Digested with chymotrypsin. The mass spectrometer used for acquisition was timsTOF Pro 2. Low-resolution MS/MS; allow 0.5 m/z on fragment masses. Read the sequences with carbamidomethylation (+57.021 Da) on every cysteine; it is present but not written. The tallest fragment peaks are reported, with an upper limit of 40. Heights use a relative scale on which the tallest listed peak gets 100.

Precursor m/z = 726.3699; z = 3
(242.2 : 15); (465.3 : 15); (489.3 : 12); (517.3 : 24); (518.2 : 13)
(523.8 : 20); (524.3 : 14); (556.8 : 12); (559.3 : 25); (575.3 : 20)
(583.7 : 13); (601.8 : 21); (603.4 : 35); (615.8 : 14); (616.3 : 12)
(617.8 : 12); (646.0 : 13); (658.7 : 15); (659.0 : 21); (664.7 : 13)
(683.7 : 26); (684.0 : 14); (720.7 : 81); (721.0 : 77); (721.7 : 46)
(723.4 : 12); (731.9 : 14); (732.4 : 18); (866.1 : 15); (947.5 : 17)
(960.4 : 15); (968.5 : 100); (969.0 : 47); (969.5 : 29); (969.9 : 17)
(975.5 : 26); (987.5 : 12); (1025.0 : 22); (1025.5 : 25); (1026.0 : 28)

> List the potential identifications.
KIGFEEKDIAANEENRKW
How sure: 0.99

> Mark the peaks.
[(242.2, "b2"), (489.3, "y3"), (523.8, "y8(2+)"), (559.3, "y9(2+)"), (575.3, "b5"), (601.8, "b11(2+)"), (603.4, "y4"), (615.8, "y10(2+) or b16(3+)"), (646.0, "y16(3+)"), (659.0, "b12(2+)"), (683.7, "y17(3+)"), (720.7, "p-H2O(3+)"), (723.4, "b13(2+)"), (732.4, "y5"), (947.5, "b8"), (968.5, "y16(2+)"), (975.5, "y7"), (1025.5, "y17(2+)")]

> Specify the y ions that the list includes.
y3, y4, y5, y7, y8, y9, y16 and y17.

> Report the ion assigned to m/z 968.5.
At m/z 968.5: y16(2+), corresponding to the last 16 residues (GFEEKDIAANEENRKW), charge 2+.

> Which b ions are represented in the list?
b2, b5, b8, b11, b12 and b13.